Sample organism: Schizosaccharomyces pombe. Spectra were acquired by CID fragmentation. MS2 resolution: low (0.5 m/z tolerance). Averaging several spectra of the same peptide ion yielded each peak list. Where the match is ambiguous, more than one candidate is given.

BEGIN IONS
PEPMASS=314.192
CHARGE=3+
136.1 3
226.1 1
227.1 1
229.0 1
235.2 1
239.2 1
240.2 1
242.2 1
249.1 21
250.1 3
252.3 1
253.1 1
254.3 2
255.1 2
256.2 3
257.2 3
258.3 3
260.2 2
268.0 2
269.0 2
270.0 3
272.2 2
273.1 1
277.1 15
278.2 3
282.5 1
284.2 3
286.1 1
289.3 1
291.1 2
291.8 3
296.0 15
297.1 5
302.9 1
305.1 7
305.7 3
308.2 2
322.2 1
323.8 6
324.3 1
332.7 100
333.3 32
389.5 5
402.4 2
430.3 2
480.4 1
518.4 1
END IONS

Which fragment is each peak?
430.3,y_4
284.2,y_5^2
332.7,y_6^2
277.1,b_2
256.2,b_4^2
291.8,b_5^2
249.1,a_2

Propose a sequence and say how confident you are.
YLPHAVLK
Match confidence: high

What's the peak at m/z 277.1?
Assignment for m/z 277.1: b_2, i.e. the first 2 residues (YL), charge 1+.